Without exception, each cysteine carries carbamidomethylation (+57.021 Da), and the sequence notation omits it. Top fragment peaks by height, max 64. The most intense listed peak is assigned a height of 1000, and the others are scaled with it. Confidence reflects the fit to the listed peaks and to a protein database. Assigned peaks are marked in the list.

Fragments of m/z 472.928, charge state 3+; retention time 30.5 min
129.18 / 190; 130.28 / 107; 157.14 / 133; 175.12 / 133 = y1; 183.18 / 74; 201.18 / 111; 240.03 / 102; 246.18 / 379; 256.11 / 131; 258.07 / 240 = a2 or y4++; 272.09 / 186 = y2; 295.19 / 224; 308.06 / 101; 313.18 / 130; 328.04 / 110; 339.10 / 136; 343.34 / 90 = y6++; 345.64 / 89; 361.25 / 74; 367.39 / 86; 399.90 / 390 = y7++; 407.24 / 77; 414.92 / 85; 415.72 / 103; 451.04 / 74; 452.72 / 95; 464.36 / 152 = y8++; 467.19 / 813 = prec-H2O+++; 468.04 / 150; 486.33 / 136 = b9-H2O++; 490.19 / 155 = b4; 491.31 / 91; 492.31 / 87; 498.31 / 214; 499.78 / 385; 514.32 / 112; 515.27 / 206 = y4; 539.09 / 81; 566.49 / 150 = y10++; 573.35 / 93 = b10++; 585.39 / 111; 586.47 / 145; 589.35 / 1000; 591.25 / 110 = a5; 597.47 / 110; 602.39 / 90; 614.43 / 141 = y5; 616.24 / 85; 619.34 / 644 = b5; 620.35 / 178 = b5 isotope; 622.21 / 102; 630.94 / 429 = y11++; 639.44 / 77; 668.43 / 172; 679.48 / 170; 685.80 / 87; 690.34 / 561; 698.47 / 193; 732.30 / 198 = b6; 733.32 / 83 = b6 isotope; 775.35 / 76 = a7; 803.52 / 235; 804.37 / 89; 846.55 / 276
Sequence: REGFEIAVSRPR [99%]
Elemental formula: C61H101N21O18; Theoretical neutral mass: 1415.7633 Da; Intensity explained: 39%; Protein match: Large ribosomal subunit assembly factor BipA (typA, A0A1S1P7R4); Position in protein: 374-385; Protein's organism: Methylorubrum extorquens; Order not fixed by the main ion series: G3-F4, S9-R10

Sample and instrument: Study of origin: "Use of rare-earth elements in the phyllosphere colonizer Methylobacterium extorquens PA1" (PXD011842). The sample originates from Methylorubrum extorquens PA1. Conditions of this sample: strain: PA1; material: bacterial cells. Peptides were produced with trypsin as the protease. The instrument in this experiment was Orbitrap Fusion; ions were fragmented by HCD. Fragment masses are of low resolution, good to about 0.5 m/z.